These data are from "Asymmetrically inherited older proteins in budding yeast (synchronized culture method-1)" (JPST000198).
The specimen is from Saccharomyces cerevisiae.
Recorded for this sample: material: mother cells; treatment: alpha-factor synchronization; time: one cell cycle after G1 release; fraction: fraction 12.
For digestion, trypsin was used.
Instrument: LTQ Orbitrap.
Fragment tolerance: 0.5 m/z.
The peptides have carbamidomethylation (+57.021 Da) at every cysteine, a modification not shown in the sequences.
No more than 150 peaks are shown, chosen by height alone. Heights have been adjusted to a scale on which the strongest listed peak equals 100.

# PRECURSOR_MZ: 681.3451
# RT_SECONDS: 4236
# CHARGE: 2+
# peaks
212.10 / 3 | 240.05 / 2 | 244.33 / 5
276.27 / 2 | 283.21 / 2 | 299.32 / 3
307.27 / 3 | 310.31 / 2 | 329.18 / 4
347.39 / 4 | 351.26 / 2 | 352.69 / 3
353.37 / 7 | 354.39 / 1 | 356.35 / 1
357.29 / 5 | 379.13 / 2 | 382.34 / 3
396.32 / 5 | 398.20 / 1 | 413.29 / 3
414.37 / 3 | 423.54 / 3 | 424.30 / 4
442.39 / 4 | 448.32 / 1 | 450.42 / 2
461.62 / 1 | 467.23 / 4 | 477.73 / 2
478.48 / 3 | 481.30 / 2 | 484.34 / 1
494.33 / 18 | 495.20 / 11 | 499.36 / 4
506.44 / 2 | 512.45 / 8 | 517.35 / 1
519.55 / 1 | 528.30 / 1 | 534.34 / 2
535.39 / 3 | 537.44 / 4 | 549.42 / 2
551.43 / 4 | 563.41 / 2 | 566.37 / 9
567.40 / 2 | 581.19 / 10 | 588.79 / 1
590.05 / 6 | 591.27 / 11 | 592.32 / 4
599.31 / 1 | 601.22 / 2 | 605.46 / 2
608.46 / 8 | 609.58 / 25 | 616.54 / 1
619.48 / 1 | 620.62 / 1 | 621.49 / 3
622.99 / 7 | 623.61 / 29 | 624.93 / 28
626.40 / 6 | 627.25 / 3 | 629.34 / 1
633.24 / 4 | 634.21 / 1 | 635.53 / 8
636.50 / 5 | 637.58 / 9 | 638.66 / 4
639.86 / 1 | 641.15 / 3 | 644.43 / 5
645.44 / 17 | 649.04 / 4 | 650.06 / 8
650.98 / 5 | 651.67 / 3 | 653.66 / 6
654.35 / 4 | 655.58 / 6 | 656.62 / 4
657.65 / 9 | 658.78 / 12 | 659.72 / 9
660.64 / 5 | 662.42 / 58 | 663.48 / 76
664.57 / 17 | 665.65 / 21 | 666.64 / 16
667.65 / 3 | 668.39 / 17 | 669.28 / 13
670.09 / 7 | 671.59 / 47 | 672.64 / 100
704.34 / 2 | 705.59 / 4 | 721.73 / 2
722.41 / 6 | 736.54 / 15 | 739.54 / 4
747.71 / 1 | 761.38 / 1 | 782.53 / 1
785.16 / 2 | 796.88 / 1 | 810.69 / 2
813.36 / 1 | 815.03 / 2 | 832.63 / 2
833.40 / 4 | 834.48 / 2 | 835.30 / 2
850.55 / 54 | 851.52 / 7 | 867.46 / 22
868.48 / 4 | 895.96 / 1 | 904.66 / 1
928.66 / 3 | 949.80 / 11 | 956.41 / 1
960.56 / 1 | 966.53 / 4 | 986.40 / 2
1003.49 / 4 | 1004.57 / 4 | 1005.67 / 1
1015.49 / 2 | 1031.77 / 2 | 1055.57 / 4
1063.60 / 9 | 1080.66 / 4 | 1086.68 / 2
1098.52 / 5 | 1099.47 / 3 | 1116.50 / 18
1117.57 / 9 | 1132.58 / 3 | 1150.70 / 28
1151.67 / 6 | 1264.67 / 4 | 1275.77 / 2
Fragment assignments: 276.27 [y2], 347.39 [y3], 623.61 [y5], 736.54 [y6], 850.55 [y7], 949.80 [y8], 1063.60 [y9], 1150.70 [y10], 1264.67 [y11], 299.32 [b3], 413.29 [b4], 512.45 [b5], 626.40 [b6], 739.54 [b7], 396.32 [b4-17], 608.46 [b6-18], 722.41 [b7-17], 494.33 [b5-18 or y4], 672.64 [prec-18^2+], 627.25 [b6 isotope], 1151.67 [y10 isotope]
Call: PNSNVNIEFATR
Certainty: 99%
Molecular formula: C58H92N18O20
Calculated monoisotopic mass: 1360.6735 Da
Explained intensity: 30%
Bond coverage: 9 of 11
Source protein: Non-selective voltage-gated ion channel 1 (POR1, P04840)
Measured neutral mass: 1360.676 Da
Specificity: one end was not made by the enzyme
Stretches of unproven order: E8-F9, T11-R12